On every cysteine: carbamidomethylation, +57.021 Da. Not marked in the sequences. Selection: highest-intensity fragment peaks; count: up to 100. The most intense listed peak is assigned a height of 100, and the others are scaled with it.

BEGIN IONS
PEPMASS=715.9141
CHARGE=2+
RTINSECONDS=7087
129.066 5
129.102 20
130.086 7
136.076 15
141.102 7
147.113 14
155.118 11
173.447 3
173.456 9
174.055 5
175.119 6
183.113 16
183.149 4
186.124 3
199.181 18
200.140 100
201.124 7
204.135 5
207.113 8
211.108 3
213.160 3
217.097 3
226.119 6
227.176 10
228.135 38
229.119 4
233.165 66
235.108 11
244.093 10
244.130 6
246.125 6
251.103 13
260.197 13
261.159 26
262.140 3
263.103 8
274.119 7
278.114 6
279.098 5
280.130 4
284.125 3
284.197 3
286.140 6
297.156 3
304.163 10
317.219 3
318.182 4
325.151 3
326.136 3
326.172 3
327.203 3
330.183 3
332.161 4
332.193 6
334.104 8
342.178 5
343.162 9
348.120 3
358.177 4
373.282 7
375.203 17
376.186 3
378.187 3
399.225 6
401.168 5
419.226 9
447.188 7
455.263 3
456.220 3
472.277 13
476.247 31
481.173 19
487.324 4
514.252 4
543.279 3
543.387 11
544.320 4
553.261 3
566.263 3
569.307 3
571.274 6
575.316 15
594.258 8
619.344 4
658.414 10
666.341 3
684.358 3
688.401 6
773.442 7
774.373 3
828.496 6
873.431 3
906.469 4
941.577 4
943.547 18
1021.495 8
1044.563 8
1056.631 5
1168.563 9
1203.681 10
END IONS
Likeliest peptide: NIFLGIDN[Deamidated]GLILK (secure)
Mods: deamidation on N8 | Monoisotopic mass: 1429.8181 Da | Cleavages seen: 9 of 12 | Source protein: Ribonuclease, Rne/Rng family (rng, D5RC71) | Position in protein: 138-150
Fragment matches: 129.102: y1-H2O; 130.086: y1-NH3; 147.113: y1; 200.140: a2; 211.108: b2-NH3; 228.135: b2; 260.197: y2; 284.197: internal LGI; 286.140: internal GID; 318.182: internal FLG; 358.177: b3-NH3; 373.282: y3; 375.203: b3; 399.225: internal LGID; 401.168: internal GIDN[Deamidated]; 472.277: y9++; 543.387: y5; 658.414: y6; 773.442: y7; 943.547: y9; 1056.631: y10

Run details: The biological source of the sample is Fusobacterium nucleatum subsp. nucleatum ATCC 23726. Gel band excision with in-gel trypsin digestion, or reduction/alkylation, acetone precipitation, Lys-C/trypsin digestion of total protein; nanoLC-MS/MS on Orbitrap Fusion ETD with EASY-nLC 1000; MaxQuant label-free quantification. Recorded for this sample: strain: ATCC 23726; material: cells; genome: NZ_CP028109.1. Proteins were cut into peptides with trypsin. Acquisition details: instrument Orbitrap Fusion, fragmentation HCD.